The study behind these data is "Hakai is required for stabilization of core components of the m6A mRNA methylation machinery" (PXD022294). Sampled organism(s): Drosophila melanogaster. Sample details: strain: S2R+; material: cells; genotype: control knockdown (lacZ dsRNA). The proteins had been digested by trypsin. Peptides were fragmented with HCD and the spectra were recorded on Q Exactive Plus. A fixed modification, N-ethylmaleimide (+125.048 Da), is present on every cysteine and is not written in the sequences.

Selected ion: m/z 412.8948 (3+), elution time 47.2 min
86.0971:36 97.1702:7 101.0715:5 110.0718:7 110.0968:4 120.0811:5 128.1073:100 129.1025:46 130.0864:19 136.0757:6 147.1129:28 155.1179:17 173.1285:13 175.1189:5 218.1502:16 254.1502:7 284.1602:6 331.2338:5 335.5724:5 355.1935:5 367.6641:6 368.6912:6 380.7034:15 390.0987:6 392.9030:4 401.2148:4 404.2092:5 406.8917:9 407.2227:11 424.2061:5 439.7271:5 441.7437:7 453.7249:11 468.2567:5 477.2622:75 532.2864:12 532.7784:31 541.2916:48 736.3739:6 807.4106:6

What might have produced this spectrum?
(ac)-LQAEREHLAK (very likely)

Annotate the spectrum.
86.0971,Imm-L/I
101.0715,Imm-Q
110.0718,Imm-H
128.1073,a1
129.1025,y1-18
130.0864,y1-17
147.1129,y1
218.1502,y2
284.1602,b2
331.2338,y3
406.8917,parent-18^3
407.2227,parent-17^3
441.7437,y7^2
453.7249,b7^2
468.2567,y8-18^2
477.2622,y8^2
532.2864,y9-18^2
532.7784,y9-17^2
541.2916,y9^2